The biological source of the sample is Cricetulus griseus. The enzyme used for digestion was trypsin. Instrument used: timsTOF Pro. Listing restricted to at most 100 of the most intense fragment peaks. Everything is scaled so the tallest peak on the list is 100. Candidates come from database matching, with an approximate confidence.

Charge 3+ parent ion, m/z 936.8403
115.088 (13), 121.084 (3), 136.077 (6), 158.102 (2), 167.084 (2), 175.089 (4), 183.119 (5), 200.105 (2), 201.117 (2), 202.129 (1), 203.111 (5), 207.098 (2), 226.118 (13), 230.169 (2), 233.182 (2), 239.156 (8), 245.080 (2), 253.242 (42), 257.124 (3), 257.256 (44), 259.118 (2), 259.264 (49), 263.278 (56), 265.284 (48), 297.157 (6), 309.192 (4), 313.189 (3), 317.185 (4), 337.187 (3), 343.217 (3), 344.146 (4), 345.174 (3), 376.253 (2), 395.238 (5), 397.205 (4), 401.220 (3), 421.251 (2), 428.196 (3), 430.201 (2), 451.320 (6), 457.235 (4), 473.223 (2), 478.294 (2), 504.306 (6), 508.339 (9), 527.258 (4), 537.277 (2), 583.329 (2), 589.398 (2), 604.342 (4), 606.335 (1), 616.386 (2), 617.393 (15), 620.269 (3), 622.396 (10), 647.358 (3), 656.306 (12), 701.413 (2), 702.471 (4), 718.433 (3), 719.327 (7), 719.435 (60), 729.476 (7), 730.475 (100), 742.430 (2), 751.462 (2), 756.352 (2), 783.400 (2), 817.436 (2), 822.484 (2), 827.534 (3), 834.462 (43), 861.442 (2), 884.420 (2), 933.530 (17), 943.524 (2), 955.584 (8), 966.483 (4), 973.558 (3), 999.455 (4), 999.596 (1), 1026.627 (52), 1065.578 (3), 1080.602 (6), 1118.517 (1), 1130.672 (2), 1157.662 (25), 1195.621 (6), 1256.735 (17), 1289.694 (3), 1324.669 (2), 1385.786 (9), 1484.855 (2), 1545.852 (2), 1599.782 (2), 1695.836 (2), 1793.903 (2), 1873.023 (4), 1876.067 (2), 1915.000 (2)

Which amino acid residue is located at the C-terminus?
K = lysine.

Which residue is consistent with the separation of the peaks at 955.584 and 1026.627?
Subtraction gives 71.043, which matches the residue mass of alanine (A) (71.037).

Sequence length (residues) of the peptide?
The peptide has 20 residues.

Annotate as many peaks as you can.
{"451.32": "y_1", "508.34": "y_2", "622.40": "y_3", "719.44": "y_4", "834.46": "y_5", "933.53": "y_6", "1080.60": "y_7", "1195.62": "y_8", "1324.67": "y_9", "376.25": "b_1", "504.31": "b_2", "617.39": "b_3", "730.48": "b_4", "827.53": "b_5", "955.58": "b_6", "1026.63": "b_7", "1157.66": "b_8", "1256.74": "b_9", "1385.79": "b_10", "1484.86": "b_11", "817.44": "y_5-NH3", "589.40": "a_3", "226.12": "internal-PQ", "297.16": "internal-PQA", "344.15": "internal-VED", "428.20": "internal-PQAM", "656.31": "internal-PQAMVE"}

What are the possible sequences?
(tmtpro)-AQLLPQAMVEVEDFVDPNGK(tmtpro)
Chance of being right: 99%

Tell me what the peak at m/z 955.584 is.
That's b_6 at m/z 955.584, in other words the first 6 residues (AQLLPQ), charge 1+.

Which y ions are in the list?
y1, y2, y3, y4, y5, y6, y7, y8 and y9.

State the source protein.
Golgi-specific brefeldin A-resistance guanine nucleotide exchange factor 1 (GBF1, Q9R1D7), residues 1038 to 1057; it is shared, with other genes numbering 2.

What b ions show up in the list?
b1, b2, b3, b4, b5, b6, b7, b8, b9, b10 and b11.